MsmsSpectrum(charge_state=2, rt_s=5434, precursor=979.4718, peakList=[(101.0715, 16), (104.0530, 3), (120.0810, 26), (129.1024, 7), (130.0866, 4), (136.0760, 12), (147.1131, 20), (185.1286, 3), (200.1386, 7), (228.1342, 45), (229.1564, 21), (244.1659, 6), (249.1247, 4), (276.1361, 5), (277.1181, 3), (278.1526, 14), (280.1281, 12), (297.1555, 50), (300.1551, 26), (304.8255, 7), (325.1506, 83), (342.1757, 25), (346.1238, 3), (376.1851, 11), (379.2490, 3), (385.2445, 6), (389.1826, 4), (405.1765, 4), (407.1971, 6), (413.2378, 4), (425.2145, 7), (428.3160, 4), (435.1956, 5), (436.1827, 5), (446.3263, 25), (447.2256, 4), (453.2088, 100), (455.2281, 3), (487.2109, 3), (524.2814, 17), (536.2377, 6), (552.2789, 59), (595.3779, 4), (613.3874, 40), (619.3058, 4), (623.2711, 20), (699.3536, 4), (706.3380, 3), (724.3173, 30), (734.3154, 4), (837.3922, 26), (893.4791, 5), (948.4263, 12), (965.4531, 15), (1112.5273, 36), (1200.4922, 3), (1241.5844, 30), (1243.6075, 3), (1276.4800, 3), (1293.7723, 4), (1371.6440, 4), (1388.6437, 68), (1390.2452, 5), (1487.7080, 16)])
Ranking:
#1 QNVQVFEFQLTSEEMK picked at isotope +1 (85%)
Modifications: none; Chemical formula: C86H133N21O29S; Intensity explained: 70%; Measured neutral mass: 1956.929 Da (M+1 peak); Order not fixed by the main ion series: Q1-V3
Fragment matches: 101.0715 (a1+) | 104.0530 (immonium M) | 120.0810 (immonium F) | 129.1024 (y1-H2O+) | 130.0866 (y1-NH3+) | 147.1131 (y1+) | 200.1386 (int. VQ-CO) | 228.1342 (int. VQ) | 249.1247 (int. FE-CO) | 276.1361 (int. FQ) | 277.1181 (int. FE) | 278.1526 (y2+) | 325.1506 (b3-NH3+) | 342.1757 (b3+) | 346.1238 (int. SEE) | 376.1851 (int. VFE) | 389.1826 (y3-H2O+) | 405.1765 (int. EFQ) | 407.1971 (y3+) | 453.2088 (b4-NH3+) | 536.2377 (y4+) | 552.2789 (b5-NH3+) | 623.2711 (y5+) | 699.3536 (b6-NH3+) | 724.3173 (y6+) | 837.3922 (y7+) | 948.4263 (y8-NH3+) | 965.4531 (y8+) | 1112.5273 (y9+) | 1241.5844 (y10+) | 1388.6437 (y11+) | 1487.7080 (y12+)

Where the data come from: Sampled organism(s): Homo sapiens. Protease: trypsin. Fragmentation = HCD.